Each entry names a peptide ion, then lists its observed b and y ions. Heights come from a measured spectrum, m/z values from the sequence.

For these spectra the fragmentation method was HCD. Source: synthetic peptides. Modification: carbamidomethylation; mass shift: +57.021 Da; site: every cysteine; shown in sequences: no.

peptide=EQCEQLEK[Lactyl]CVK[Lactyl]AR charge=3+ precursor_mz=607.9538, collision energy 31
175.119  62 = y1
223.640  9 = y3^2
246.156  43 = y2
258.108  30 = b2
446.272  100 = y3
545.341  98 = y4
638.340  2 = y9^2
782.877  2 = y11^2
788.324  1 = b6

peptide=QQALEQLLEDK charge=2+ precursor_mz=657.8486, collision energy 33
147.113  100 = y1
257.124  12 = b2
262.140  61 = y2
391.182  29 = y3
504.266  47 = y4
617.350  27 = y5
745.409  27 = y6
811.431  12 = b7
874.452  73 = y7
987.536  33 = y8
1058.573  74 = y9

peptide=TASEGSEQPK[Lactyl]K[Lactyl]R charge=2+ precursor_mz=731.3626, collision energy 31
173.092  36 = b2
175.119  33 = y1
260.124  10 = b3
375.235  9 = y2
389.167  4 = b4
446.188  3 = b5
465.256  1 = y6^2
533.220  2 = b6
537.283  4 = y8^2
575.351  5 = y3
601.804  1 = y9^2
645.320  9 = y10^2
662.263  3 = b7
672.404  100 = y4
680.839  1 = y11^2
790.321  3 = b8
800.462  31 = y5
929.505  17 = y6
1016.537  14 = y7
1073.559  44 = y8
1087.490  1 = b10
1202.601  13 = y9
1289.633  19 = y10

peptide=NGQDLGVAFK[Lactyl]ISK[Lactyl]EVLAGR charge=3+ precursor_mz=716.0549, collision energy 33
172.072  5 = b2
175.119  31 = y1
232.140  23 = y2
303.178  33 = y3
416.262  30 = y4
466.264  6 = y8^2
515.330  34 = y5
644.373  50 = y6
844.489  23 = y7
931.521  100 = y8
1044.605  48 = y9
1244.721  8 = y10

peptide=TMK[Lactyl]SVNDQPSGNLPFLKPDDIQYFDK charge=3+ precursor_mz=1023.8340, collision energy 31
147.113  9 = y1
233.095  6 = b2
262.140  7 = y2
409.208  20 = y3
433.212  44 = b3
520.244  5 = b4
572.271  13 = y4
619.312  4 = b5
666.298  4 = b12^2
700.330  12 = y5
813.414  100 = y6
955.488  14 = y16^2
976.440  6 = b8
1047.531  72 = y18^2
1111.560  15 = y19^2
1140.521  12 = y9
1169.073  11 = y20^2
1226.095  28 = y21^2
1275.629  6 = y22^2
1381.700  2 = y11
1444.674  2 = b13

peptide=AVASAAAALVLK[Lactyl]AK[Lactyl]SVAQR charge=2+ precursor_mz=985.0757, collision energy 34
171.113  13 = b2
175.119  24 = y1
242.150  12 = b3
303.178  12 = y2
329.182  7 = b4
374.215  38 = y3
400.219  12 = b5
471.256  19 = b6
473.283  16 = y4
542.293  28 = b7
560.315  49 = y5
613.330  28 = b8
726.414  25 = b9
760.431  35 = y6
825.483  11 = b10
831.468  72 = y7
938.567  3 = b11
1031.584  72 = y8
1138.683  2 = b12
1144.668  100 = y9
1209.720  2 = b13
1243.737  83 = y10
1356.821  56 = y11
1409.836  1 = b14
1427.858  52 = y12
1498.895  36 = y13
1569.932  20 = y14
1640.969  6 = y15
1728.001  3 = y16
1799.039  2 = y17

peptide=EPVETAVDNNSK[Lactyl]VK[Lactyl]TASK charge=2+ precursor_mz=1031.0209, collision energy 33
147.113  31 = y1
227.103  19 = b2
234.145  39 = y2
305.182  60 = y3
326.171  29 = b3
406.230  68 = y4
606.346  100 = y5
705.414  54 = y6
726.367  23 = b7
992.562  27 = y8
1106.605  32 = y9
1220.648  40 = y10
1335.675  60 = y11
1434.743  26 = y12
1505.781  39 = y13
1606.828  38 = y14

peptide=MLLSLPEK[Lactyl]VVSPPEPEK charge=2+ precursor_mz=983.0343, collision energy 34
147.113  12 = y1
245.132  44 = b2
358.216  13 = b3
373.208  28 = y3
445.248  16 = b4
558.332  2 = b5
599.304  8 = y5
696.356  100 = y6
704.372  7 = y12^2
783.388  39 = y7
882.457  18 = y8
981.525  14 = y9
1181.641  8 = y10
1310.684  3 = y11
1407.737  68 = y12
1520.821  4 = y13
1607.853  4 = y14

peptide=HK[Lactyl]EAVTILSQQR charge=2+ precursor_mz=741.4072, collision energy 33
175.119  16 = y1
303.178  4 = y2
338.182  57 = b2
467.225  10 = b3
518.268  9 = y4
538.262  10 = b4
631.352  9 = y5
637.330  8 = b5
738.378  4 = b6
744.436  26 = y6
845.484  34 = y7
851.462  3 = b7
944.552  17 = y8
1015.589  39 = y9
1144.632  100 = y10
1344.748  37 = y11